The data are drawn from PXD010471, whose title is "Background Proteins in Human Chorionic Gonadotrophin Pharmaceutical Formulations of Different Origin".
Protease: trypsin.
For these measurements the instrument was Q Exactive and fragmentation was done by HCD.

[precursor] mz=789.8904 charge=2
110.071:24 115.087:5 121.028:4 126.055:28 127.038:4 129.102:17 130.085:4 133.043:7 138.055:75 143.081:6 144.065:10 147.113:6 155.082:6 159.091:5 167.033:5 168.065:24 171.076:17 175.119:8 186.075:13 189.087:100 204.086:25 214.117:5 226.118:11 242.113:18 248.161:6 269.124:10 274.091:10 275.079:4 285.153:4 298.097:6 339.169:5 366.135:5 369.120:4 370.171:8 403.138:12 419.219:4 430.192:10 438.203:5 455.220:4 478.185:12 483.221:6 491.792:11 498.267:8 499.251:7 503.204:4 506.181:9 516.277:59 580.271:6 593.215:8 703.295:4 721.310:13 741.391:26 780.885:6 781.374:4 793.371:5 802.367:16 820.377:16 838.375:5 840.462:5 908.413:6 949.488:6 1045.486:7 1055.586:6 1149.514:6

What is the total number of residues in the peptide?
14 residues in total.

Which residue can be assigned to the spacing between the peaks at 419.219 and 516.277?
The interval measures 97.058 and matches proline (P), residue mass 97.053.

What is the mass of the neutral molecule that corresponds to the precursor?
1577.766 Da, which is the difference m/z − 1.00728 multiplied by 2.

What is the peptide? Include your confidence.
EPC(+57.02)HSKVPQPGNTK - secure, 99%

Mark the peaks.
imm. H (110.07); y1-H2O (129.10); y1-NH3 (130.09); imm. C(cam) (133.04); y1 (147.11); y2 (248.16); int. PGN (269.12); b3-H2O (369.12); int. PGNT (370.17); y4 (419.22); y5-H2O (498.27); y5-NH3 (499.25); b4-H2O (506.18); y5 (516.28); b5-H2O (593.22); b6-H2O (721.31); y7 (741.39); precursor-H2O 2+ (780.89); precursor-NH3 2+ (781.37); b7-H2O (820.38); y8 (840.46); b9-H2O (1045.49); y10 (1055.59)

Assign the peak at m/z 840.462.
m/z 840.462 = y8; the last 8 residues (VPQPGNTK), charge 1+.